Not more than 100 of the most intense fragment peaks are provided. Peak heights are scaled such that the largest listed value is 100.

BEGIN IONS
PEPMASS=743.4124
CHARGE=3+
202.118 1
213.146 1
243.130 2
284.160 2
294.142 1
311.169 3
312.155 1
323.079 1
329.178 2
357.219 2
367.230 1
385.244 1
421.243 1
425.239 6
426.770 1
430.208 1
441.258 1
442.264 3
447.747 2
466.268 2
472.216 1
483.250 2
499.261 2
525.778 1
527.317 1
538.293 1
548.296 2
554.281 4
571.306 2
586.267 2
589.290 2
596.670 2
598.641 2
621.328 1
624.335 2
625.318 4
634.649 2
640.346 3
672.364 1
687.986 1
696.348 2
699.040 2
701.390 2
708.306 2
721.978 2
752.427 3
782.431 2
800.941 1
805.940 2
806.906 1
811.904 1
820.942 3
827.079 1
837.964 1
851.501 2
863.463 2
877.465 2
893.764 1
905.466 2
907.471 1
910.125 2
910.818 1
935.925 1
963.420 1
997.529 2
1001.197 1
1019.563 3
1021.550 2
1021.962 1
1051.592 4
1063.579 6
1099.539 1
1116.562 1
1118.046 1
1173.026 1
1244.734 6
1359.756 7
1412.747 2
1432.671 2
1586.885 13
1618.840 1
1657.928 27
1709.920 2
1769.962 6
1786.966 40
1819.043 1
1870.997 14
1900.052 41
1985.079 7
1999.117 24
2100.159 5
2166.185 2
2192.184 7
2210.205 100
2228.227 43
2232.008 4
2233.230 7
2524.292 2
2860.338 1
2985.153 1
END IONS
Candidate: QTVLEAVQDLLRPHGWPLR
Conf.: 99%
Mods: none | Formula: C101H162N30O27 | Precursor mass error: -3.2 ppm | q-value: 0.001 | From protein: Beta-parvin (Parvb, Q9ES46) | Protein positions: 151-169 | Taxon: Mus musculus | Cleavage: one end was not made by the enzyme | Order taken from the database: V7-Q8, L10-H14, G15-R19
Assigned peaks: {"202.118": "a2", "311.169": "b3-H2O", "312.155": "b3-NH3", "329.178": "b3", "425.239": "b4-NH3", "442.264": "b4", "554.281": "b5-NH3", "571.306": "b5", "624.335": "b6-H2O", "625.318": "b6-NH3", "800.941": "b14++", "820.942": "b15-NH3++", "1244.734": "y10", "1359.756": "y11", "1586.885": "y13", "1786.966": "y15", "1900.052": "y16", "1999.117": "y17", "2100.159": "y18", "2228.227": "p"}

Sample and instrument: Derived from Mus musculus. Protein cleavage by trypsin. Mass spectrometer: timsTOF Pro. The peak lists were processed by MaxQuant, which moves fragments of known charge to their 1+ m/z.